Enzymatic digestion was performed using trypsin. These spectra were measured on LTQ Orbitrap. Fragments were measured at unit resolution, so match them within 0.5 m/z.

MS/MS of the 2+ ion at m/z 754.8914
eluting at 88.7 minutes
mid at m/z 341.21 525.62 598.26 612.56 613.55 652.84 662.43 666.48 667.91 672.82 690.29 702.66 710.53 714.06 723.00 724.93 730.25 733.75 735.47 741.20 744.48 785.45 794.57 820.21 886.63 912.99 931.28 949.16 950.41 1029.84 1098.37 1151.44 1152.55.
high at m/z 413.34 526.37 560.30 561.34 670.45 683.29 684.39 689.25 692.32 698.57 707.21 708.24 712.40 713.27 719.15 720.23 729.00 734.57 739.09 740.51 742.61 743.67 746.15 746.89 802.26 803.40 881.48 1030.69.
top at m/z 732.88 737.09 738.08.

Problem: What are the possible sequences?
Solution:
1. SSASFNIIEFPYK(+6.02) - near certain

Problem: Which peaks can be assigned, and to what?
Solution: y3 +PYK(+6.02) at 413.34; y4 +F at 560.30; y5 +E at 689.25; y11++ at 667.91; b7 at 707.21; b8 +I at 820.21; b8-NH3 at 803.40; b9-H2O at 931.28; y6 or b8-H2O at 802.26; prec-H2O++ at 746.15